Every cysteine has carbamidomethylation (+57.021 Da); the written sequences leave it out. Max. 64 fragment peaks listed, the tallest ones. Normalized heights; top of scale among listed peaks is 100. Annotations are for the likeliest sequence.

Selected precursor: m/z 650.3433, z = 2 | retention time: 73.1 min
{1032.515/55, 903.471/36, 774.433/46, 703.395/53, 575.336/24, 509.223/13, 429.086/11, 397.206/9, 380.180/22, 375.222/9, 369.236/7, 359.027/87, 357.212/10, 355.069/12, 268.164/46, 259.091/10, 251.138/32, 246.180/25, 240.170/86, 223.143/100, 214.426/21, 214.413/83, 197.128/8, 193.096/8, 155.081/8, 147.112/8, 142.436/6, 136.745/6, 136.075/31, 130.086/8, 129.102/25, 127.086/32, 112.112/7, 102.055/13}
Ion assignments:
147.11	y1
246.18	y2
375.22	y3
575.34	y5
703.40	y7
774.43	y8
903.47	y9
1032.52	y10
155.08	b1
268.16	b2
397.21	b3
129.10	y1-H2O
130.09	y1-NH3
357.21	y3-H2O
251.14	b2-NH3
380.18	b3-NH3
509.22	b4-NH3
127.09	a1
240.17	a2
259.09	int EE
102.06	E immonium
Sequences that fit:
#1 (+26.02)-QLEEAGATVEVK (0.55)
Neutral mass: 1298.672 Da

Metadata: Organism(s): Nautilia sp. PV-1. Digestion enzyme: trypsin. Spectra were acquired on Q Exactive HF.